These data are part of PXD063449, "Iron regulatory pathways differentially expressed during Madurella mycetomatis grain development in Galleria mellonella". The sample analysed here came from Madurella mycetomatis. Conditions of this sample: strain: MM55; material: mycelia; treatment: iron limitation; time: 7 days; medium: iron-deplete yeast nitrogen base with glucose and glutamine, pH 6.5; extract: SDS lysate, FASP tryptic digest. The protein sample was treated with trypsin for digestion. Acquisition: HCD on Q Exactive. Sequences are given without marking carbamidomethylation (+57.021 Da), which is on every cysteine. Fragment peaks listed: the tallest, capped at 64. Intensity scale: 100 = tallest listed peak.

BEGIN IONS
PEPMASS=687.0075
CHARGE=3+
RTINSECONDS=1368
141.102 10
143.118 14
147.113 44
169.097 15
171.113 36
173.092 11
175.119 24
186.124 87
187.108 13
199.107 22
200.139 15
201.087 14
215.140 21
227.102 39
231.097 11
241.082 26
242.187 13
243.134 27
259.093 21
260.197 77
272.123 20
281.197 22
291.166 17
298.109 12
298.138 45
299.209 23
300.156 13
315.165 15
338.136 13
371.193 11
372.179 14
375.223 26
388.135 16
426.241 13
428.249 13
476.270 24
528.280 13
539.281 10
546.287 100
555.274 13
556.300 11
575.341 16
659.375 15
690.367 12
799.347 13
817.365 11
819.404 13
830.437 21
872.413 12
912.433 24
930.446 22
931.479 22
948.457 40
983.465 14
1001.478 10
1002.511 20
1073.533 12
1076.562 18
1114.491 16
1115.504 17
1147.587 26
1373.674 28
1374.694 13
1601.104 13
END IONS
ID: GKIEEEPEAKEEDVTDLK
Est. probability: 0.99
Modifications: none
Formula: C87H143N21O36
Monoisotopic mass: 2058.0005 Da
Error: +0.1 ppm
Cleavages seen: 15 of 17
Protein's organism: Madurella mycetomatis
Matched peaks: {"b_3-H2O 2+": 141.10, "y_1": 147.11, "b_2-NH3": 169.10, "int(EA-CO)": 173.09, "b_2": 186.12, "int(EP-CO)": 199.11, "int(AK)": 200.14, "int(EA)": 201.09, "int(IE-CO)": 215.14, "int(EP)": 227.10, "int(EE-CO)": 231.10, "int(EE-H2O)": 241.08, "y_2-H2O": 242.19, "int(IE)": 243.13, "int(EE)": 259.09, "y_2": 260.20, "b_3-H2O": 281.20, "int(PEA)": 298.14, "b_3": 299.21, "int(IEE)": 372.18, "y_3": 375.22, "int(EEE)": 388.14, "b_4": 428.25, "y_4": 476.27, "b_5-H2O": 539.28, "int(PEAKE)": 555.27, "y_5": 575.34, "y_6": 690.37, "y_7": 819.40, "b_8": 912.43, "y_8-H2O": 930.45, "y_8": 948.46, "b_9": 983.47, "y_17 2+": 1001.48, "y_9": 1076.56, "y_10": 1147.59, "y_12": 1373.67}